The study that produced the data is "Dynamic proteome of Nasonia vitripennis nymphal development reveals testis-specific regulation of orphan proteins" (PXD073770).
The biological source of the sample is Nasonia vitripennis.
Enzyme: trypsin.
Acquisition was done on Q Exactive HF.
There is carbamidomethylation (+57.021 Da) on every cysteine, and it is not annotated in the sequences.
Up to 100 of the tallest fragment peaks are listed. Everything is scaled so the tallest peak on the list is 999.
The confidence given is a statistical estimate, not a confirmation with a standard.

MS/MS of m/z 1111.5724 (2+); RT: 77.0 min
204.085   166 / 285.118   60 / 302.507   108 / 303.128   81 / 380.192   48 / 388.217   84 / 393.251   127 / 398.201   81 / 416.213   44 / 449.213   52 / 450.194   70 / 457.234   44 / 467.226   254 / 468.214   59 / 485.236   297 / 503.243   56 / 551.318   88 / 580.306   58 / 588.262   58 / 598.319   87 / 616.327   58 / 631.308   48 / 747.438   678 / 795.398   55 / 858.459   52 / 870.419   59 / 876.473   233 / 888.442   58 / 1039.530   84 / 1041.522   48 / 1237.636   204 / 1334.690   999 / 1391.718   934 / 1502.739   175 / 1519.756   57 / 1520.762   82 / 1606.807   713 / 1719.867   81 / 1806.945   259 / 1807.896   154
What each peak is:
393.251 y3
551.318 y5
747.438 y7
876.473 y8
1039.530 y9
1237.636 y11
1334.690 y12
1391.718 y13
1519.756 y14
1606.807 y15
1719.867 y16
1806.945 y17
303.128 b4
416.213 b5
503.243 b6
616.327 b7
888.442 b10
858.459 y8-H2O
1502.739 y14-NH3
795.398 y15-NH3 2+
285.118 b4-H2O
398.201 b5-H2O
485.236 b6-H2O
598.319 b7-H2O
870.419 b10-H2O
388.217 a5
380.192 QGPP internal
588.262 PPTYE internal
1520.762 y14 M+1
Sequence: GSTGISISQGPPTYEPVSAFVK
Assignment confidence: near certain, 99%
Mods: none | Formula: C100H156N24O33 | Explained intensity: 85% | Bond coverage: 13 of 21 | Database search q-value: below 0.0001 | Protein: Eukaryotic translation initiation factor 2A (A0A7M6UUZ8) | Location: 12-33 | Organism: Nasonia vitripennis | Observed mass: 2221.130 Da | Stretches of unproven order: G1-G4, P12-T13, P16-V17, S18-A19, F20-K22